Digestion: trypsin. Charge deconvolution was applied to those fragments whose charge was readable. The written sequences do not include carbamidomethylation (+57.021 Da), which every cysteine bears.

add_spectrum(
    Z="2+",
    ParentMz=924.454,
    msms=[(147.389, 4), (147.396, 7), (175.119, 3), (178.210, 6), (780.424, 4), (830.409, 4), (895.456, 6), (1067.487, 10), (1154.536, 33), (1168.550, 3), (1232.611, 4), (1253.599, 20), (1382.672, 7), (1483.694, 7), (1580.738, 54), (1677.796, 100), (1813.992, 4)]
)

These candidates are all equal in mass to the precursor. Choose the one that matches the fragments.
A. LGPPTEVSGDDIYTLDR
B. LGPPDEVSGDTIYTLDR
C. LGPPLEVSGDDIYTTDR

Choice A (LGPPTEVSGDDIYTLDR).

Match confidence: confident
Peaks accounted for:
ion	m/z
y1+ +R	175.119
y6+	780.424
y7+ +D	895.456
y9+ +GD	1067.487
y10+ +S	1154.536
y11+ +V	1253.599
y13+ +TE	1483.694
y14+ +P	1580.738
y15+ +P	1677.796
y15-H2O++	830.409